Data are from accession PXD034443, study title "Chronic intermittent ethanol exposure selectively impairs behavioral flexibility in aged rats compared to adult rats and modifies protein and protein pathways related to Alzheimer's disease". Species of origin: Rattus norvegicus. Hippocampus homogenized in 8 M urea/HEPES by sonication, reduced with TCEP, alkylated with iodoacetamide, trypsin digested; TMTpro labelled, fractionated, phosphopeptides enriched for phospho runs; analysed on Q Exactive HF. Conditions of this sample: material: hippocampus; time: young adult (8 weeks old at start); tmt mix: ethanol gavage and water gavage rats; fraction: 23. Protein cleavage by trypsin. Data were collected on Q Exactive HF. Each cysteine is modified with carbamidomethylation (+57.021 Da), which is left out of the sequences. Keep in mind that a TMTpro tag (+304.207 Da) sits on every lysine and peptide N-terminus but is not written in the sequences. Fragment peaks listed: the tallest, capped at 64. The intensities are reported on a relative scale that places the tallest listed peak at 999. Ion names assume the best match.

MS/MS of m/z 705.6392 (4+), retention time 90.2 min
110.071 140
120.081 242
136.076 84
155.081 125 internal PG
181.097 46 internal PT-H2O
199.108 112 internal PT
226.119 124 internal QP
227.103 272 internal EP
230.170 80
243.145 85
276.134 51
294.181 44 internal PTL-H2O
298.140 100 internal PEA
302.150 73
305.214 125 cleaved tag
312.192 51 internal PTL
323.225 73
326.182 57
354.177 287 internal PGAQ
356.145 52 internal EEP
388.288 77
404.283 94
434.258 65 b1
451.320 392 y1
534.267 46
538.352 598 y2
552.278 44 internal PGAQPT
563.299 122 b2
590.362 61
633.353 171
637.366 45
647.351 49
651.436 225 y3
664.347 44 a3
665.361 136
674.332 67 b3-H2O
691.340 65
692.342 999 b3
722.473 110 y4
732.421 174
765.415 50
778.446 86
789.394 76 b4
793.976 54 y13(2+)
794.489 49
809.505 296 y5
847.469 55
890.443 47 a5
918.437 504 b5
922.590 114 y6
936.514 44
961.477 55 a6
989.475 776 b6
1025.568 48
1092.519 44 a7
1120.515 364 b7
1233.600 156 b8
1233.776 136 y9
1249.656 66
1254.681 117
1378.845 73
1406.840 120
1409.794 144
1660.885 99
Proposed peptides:
1) EEEPEAMLPGAQPTLISAISK, probability 0.99
Mods: only the fixed ones
Theoretical neutral mass: 2818.5283 Da
Share of listed intensity explained: 71%
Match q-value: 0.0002
From protein: Fatty acid synthase (Fasn, P12785)
Residues: 1852-1872
Protein's organism: Rattus norvegicus